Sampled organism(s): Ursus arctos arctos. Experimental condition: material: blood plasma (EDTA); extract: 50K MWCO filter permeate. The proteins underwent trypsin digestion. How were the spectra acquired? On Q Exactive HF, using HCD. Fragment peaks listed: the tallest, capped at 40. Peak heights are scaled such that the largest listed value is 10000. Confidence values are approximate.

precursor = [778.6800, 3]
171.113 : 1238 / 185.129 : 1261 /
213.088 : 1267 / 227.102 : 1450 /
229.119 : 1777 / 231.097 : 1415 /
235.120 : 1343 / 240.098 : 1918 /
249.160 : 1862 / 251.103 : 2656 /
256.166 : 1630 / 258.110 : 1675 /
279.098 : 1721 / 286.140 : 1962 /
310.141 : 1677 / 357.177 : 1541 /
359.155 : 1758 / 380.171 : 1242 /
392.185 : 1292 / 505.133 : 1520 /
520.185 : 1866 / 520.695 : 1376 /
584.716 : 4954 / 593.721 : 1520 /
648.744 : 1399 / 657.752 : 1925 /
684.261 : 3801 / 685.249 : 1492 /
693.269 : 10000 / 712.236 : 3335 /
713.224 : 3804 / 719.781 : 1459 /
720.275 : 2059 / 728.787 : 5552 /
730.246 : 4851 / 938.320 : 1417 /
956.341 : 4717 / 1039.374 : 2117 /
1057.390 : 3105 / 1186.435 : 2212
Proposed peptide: QPNC(+57.02)DDPETEQAALAAVDYIN
Confidence in the match: tentative, 60%
Other contenders: -
Peak assignments: 229.119 [y(2)-NH3]; 256.166 [int(AAL)]; 286.140 [int(AVD)]; 357.177 [int(AAVD)]; 359.155 [int(TEQ)]; 392.185 [y(3)-NH3]; 505.133 [int(NC(+57.02)DD)]; 712.236 [b(6)-H2O]; 713.224 [b(6)-NH3]; 730.246 [b(6)]; 938.320 [b(8)-H2O]; 956.341 [b(8)]; 1039.374 [b(9)-H2O]; 1057.390 [b(9)]; 1186.435 [b(10)]